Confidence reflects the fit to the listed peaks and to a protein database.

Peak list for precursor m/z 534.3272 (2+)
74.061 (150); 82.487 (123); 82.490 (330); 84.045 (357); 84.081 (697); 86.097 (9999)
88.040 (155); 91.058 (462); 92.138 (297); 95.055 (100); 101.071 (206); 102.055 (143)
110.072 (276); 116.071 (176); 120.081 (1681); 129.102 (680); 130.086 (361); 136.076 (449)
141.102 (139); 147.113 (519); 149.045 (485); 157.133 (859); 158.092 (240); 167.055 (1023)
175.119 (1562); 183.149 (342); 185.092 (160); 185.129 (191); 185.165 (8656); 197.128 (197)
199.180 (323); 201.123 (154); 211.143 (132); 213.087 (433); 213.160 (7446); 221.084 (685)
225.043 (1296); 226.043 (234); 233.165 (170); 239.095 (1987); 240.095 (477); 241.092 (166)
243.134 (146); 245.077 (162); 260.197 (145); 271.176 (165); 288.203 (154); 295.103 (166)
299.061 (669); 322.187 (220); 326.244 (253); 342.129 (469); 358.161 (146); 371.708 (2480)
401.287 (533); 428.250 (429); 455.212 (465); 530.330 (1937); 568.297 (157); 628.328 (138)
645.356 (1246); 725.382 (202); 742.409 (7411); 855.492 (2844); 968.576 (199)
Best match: VILPDELLR
Chance of being right: 0.99
Next best: nothing close
Modifications: none
Precursor mass error: +1.1 ppm
Intensity explained: 75%
Cleavages seen: 8 of 8
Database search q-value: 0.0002
Order taken from the database: none
What each peak is:
175.119	y1
288.203	y2
401.287	y3
530.330	y4
645.356	y5
742.409	y6
371.708	y6(2+)
855.492	y7
428.250	y7(2+)
968.576	y8
213.160	b2
326.244	b3
158.092	y1-NH3
271.176	y2-NH3
628.328	y5-NH3
725.382	y6-NH3
185.165	a2
183.149	int. LP-CO
185.092	int. PD-CO
211.143	int. LP
213.087	int. PD
243.134	int. EL
245.077	int. DE
342.129	int. PDE
358.161	int. DEL
455.212	int. LPDE
568.297	int. PDELL
84.045	immonium E-H2O
86.097	immonium L/I
88.040	immonium D
102.055	immonium E

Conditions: Sample organism: Roseburia intestinalis L1-82. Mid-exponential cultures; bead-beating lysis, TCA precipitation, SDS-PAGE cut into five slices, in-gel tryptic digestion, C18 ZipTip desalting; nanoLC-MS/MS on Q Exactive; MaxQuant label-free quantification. Protease: trypsin. Tandem mass spectra were obtained on Q Exactive by means of HCD fragmentation.